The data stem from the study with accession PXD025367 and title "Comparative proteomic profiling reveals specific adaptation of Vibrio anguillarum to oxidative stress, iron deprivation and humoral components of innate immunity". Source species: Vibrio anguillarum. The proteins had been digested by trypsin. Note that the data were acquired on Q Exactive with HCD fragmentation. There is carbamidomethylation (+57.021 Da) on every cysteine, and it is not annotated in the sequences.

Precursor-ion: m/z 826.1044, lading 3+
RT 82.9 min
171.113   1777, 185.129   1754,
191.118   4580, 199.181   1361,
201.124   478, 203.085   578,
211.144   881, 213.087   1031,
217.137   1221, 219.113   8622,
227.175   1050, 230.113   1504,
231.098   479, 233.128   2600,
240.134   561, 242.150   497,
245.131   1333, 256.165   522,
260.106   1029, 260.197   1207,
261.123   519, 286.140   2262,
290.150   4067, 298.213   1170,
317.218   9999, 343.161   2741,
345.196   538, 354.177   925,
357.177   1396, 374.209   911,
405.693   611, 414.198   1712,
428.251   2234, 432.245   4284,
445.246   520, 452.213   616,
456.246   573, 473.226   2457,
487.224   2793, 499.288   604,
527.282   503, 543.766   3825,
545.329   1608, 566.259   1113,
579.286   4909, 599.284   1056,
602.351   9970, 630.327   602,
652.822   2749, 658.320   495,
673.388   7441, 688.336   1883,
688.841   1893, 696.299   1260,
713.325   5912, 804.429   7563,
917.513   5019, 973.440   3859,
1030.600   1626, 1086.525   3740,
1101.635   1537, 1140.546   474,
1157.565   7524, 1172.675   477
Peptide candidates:
* FPDPAANPYLAFAALLMAGLDGIK (confidence 0.85)
* PFDPAANPYLAFAALLMAGLDGIK (confidence 0.10)
These differ by one swap of neighbours.
Precursor mass error: +1.7 ppm | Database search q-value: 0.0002 | Measured neutral mass: 2475.291 Da | Order not fixed by the main ion series: F1-P2, D3-A6, P8-Y9, I23-K24
Fragment matches (first sequence):
171.113   1777 = int(GL), 185.129   1754 = int(LA),
191.118   4580 = int(AF-CO), 199.181   1361 = int(LL-CO),
201.124   478 = unknown, 203.085   578 = int(MA),
211.144   881 = unknown, 213.087   1031 = int(PD),
217.137   1221 = a2, 219.113   8622 = int(AF),
227.175   1050 = int(LL), 230.113   1504 = unknown,
231.098   479 = unknown, 233.128   2600 = int(PY-CO),
240.134   561 = int(PAA), 242.150   497 = int(AGL),
245.131   1333 = b2, 256.165   522 = int(AAL),
260.106   1029 = int(MAG), 260.197   1207 = y2,
261.123   519 = int(PY), 286.140   2262 = int(GLD),
290.150   4067 = int(AFA), 298.213   1170 = int(ALL),
317.218   9999 = y3, 343.161   2741 = int(GLDG),
345.196   538 = unknown, 354.177   925 = int(PAAN),
357.177   1396 = int(AGLD), 374.209   911 = int(PYL),
405.693   611 = unknown, 414.198   1712 = unknown,
428.251   2234 = unknown, 432.245   4284 = y4,
445.246   520 = int(PYLA), 452.213   616 = int(PDPAA),
456.246   573 = unknown, 473.226   2457 = unknown,
487.224   2793 = unknown, 499.288   604 = unknown,
527.282   503 = unknown, 543.766   3825 = unknown,
545.329   1608 = y5, 566.259   1113 = int(PDPAAN),
579.286   4909 = unknown, 599.284   1056 = b6,
602.351   9970 = y6, 630.327   602 = unknown,
652.822   2749 = unknown, 658.320   495 = unknown,
673.388   7441 = y7, 688.336   1883 = unknown,
688.841   1893 = unknown, 696.299   1260 = b7-NH3,
713.325   5912 = b7, 804.429   7563 = y8,
917.513   5019 = y9, 973.440   3859 = b9,
1030.600   1626 = y10, 1086.525   3740 = b10,
1101.635   1537 = y11, 1140.546   474 = b11-NH3,
1157.565   7524 = b11, 1172.675   477 = y12